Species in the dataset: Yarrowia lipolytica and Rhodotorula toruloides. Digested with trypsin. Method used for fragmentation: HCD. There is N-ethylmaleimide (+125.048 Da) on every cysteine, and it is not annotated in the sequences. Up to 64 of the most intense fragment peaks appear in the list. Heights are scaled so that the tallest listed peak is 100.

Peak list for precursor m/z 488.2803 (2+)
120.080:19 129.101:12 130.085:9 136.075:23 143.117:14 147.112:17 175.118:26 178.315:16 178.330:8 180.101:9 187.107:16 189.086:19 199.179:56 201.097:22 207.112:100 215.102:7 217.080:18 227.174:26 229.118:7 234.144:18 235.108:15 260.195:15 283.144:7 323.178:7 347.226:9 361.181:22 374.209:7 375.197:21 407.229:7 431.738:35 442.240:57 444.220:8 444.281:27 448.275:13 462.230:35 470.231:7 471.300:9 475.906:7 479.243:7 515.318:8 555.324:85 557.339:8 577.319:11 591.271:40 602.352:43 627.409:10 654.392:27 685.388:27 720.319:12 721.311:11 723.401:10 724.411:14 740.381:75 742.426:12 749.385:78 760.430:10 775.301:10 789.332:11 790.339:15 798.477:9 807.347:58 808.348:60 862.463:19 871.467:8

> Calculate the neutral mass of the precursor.
974.546 Da, which is the difference m/z − 1.00728 multiplied by 2.

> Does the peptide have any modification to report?
Yes. Modification entry: oxidation on M3.

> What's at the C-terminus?
It is lysine (K).

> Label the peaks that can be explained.
y1 +K = 147.112 | y2 +S = 234.144 | y3 +L = 347.226 | y4 +P = 444.281 | y5 +A = 515.318 | y6 +S = 602.352 | y7 +M[+15.9949] = 749.385 | y7++ = 375.197 | y8 +L = 862.463 | y8++ = 431.738 | b2 +IL = 227.174 | b3 +M[+15.9949] = 374.209 | b7 = 742.426 | y1-H2O = 129.101 | y1-NH3 = 130.085 | y7-CH4SO = 685.388 | b7-H2O = 724.411 | a2 = 199.179

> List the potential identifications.
* ILM[+15.9949]SAPLSK	0.99

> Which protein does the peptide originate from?
60S ribosomal protein L26 (B0I71DRAFT_127782, A0A1H6PQ81, Yarrowia lipolytica), residues 29 to 37; it is shared, with other genes numbering 4.